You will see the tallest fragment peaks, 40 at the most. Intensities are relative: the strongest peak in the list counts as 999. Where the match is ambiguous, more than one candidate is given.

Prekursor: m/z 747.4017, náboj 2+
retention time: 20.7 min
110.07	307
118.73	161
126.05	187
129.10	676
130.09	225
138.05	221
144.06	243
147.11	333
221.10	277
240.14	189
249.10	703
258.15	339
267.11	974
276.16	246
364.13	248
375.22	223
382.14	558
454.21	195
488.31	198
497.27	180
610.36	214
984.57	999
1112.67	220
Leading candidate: EHDKPTQAVIVEK [99%]
Modified residues: none
Mass error: +0.2 ppm
Bond coverage: 8 of 12
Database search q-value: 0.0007
Precursor neutral mass: 1492.789 Da
Order not shown by the fragments: E1-H2, P5-A8
Assigned peaks: y9 984.57; b2 267.11; b2-18 249.10; y1-18 129.10; b3 382.14; y2-18 258.15; y1 147.11; imm H 110.07; b3-18 364.13; y2 276.16; y1-17 130.09; y3 375.22; y10 1112.67; y4 488.31; b8^2+ 454.21

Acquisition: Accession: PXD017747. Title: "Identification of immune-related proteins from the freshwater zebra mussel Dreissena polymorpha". Sample species: Dreissena polymorpha. Proteolysis: trypsin. Instrument of acquisition: Q Exactive HF.